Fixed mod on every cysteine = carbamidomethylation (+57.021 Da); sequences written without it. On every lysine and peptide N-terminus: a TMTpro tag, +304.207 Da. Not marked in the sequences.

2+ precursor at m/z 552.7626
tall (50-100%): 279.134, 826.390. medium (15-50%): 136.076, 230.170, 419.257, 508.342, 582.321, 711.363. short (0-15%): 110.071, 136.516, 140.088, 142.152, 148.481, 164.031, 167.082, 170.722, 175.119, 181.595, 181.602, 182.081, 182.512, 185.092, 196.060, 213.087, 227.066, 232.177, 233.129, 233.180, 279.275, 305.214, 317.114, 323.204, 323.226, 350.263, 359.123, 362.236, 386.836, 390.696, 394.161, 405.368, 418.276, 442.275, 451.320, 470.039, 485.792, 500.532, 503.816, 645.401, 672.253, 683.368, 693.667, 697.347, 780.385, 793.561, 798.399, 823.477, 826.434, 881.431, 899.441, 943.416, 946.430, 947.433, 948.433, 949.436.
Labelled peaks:
  279.13 y2
  826.39 b5
  582.32 b3
  419.26 b2
  711.36 b4
  136.08 imm. Y
  362.24 b1
  185.09 DP-CO internal
  305.21 cleaved tag
  683.37 a4
  213.09 DP internal
  182.08 y1
  394.16 y3
  798.40 a5
Possible peptides:
#1 GGYEDPY: 0.99
Mods: only the fixed ones
Elemental formula: C44[13C]7H70N8[15N]2O17
Calculated monoisotopic mass: 1103.5096 Da
Precursor mass error: +1.0 ppm
Matched intensity: 60%
Cleavages seen: 6 of 6
Peptide ends: one end was not made by the enzyme
Stretches of unproven order: none

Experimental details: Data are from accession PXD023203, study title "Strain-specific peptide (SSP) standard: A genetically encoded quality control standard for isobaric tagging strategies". The sample was taken from Mus musculus. Experimental condition: material: liver; mixed channels: liver from 8 mouse strains (129S1/SvImJ, A/J, C57BL/6J, CAST/EiJ, NOD/ShiLtJ, NZO/HlLtJ, PWK/PhJ, WSB/EiJ). The proteins underwent trypsin digestion. Fragmentation: HCD; instrument: Orbitrap Eclipse.